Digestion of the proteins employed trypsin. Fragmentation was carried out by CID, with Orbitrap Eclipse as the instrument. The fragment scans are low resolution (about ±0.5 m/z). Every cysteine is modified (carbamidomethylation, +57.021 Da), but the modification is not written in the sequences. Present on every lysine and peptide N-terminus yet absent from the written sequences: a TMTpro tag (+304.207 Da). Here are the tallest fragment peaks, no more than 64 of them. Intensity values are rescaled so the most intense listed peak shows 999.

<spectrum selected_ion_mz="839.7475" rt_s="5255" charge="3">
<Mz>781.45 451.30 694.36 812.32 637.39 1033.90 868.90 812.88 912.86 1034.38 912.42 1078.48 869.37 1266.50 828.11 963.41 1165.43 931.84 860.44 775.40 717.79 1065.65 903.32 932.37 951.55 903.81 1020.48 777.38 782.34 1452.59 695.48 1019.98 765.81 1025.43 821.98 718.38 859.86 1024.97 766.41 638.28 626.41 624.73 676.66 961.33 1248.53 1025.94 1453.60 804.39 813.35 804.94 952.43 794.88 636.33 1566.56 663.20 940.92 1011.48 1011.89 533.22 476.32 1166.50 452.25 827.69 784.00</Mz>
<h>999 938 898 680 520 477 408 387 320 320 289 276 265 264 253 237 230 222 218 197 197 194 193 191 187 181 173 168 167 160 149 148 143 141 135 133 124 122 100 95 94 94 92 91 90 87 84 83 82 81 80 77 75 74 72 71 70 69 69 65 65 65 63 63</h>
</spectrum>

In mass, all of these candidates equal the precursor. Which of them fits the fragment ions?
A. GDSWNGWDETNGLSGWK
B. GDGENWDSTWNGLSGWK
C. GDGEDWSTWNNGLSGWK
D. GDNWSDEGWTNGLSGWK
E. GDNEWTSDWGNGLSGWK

B; GDGENWDSTWNGLSGWK.

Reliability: 99%
Peak identities: 451.30 y1+, 452.25 y1+ isotope, 476.32 y6++, 533.22 y7++, 624.73 b9-H2O++, 626.41 y8++, 637.39 y2+, 638.28 y2+ isotope, 663.20 b4+, 694.36 y3+, 695.48 y3+ isotope, 717.79 b10-H2O++, 777.38 b5+, 781.45 y4+, 782.34 y4+ isotope, 784.00 b11++, 812.32 b12++, 859.86 b13-H2O++, 868.90 b13++, 912.86 b14++, 940.92 b15++, 951.55 y6+, 952.43 y6+ isotope, 963.41 b6+, 1011.89 y15-H2O++, 1024.97 b16-H2O++, 1033.90 b16++, 1065.65 y7+, 1078.48 b7+ or y16++, 1165.43 b8+, 1166.50 b8+ isotope, 1248.53 b9-H2O+, 1266.50 b9+, 1452.59 b10+, 1453.60 b10+ isotope, 1566.56 b11+